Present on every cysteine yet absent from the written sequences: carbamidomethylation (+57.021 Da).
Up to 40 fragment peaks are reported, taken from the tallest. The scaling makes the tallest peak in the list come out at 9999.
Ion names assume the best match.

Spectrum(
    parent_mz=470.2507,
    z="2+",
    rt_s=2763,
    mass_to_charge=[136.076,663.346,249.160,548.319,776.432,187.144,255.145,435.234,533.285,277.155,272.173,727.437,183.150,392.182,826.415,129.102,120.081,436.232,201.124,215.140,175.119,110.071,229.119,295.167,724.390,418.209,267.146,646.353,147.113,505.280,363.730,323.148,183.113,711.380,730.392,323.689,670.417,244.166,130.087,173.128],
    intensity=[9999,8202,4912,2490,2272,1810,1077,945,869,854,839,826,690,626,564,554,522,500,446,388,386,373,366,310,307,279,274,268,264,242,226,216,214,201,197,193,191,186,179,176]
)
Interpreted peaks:
175.119: y1 +R
272.173: y2 +P
435.234: y3 +Y
548.319: y4 +L
663.346: y5 +D
776.432: y6 +L
277.155: b2 +YL
392.182: b3 +D
255.145: y2-NH3
418.209: y3-NH3
249.160: a2
201.124: internal LD-CO
229.119: internal LD
136.076: immonium Y
Matches:
#1 YLDLYPR, probability 99%
Mods: none; Backbone bonds with an ion: 6 of 6; Order not fixed by the main ion series: none

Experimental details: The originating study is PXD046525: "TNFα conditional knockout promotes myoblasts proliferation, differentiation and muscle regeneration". The origin of the sample is Mus musculus. The study asks how loss of TNFα in muscle affects myoblast differentiation and which proteins in the TNFα pathway change. Primary myoblasts from floxed control and TNFα conditional knockout mice were differentiated for 2 days, and their nuclear and cytoplasmic proteins were profiled separately. Sample details: material: primary myoblasts; genotype: floxed control (Tnf flox); time: 2 days differentiation; extract: cytoplasmic protein fraction. The digesting enzyme was trypsin. Spectra were recorded on Orbitrap Exploris 480 using HCD fragmentation.